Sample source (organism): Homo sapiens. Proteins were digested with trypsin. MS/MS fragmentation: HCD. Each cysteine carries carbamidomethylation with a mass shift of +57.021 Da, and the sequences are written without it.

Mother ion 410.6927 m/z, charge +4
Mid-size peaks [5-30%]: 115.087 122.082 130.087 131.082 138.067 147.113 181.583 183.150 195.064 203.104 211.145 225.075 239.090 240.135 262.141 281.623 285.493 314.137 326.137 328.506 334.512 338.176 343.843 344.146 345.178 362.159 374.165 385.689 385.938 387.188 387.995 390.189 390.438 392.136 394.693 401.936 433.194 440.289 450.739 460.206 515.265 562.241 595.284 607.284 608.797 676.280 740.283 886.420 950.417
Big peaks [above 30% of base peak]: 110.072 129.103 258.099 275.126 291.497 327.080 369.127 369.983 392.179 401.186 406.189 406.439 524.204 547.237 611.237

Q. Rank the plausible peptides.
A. HHSAEKPLESDM[Oxidation]DK (prob. 0.99)

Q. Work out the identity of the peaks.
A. Imm-H 110.072; y1-H2O 129.103; y1-NH3 130.087; b2++ 138.067; y1 147.113; b3++ 181.583; int(PL-CO) 183.150; int(PL) 211.145; y2 262.141; b2 275.126; b5++ 281.623; b9+++ 343.843; b3-H2O 344.146; y3-CH4SO 345.178; b3 362.159; p-CH4SO++++ 394.693; p-H2O++++ 406.189; p-NH3++++ 406.439; b4 433.194; b8++ 450.739; b12+++ 460.206; b9++ 515.265; y4 524.204; y5-CH4SO 547.237; b5 562.241; b11-H2O++ 607.284; y5 611.237; y6-CH4SO 676.280; y6 740.283; y8-CH4SO 886.420; y8 950.417

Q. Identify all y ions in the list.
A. y1, y2, y4, y5, y6 and y8.

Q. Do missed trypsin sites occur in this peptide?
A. None were missed.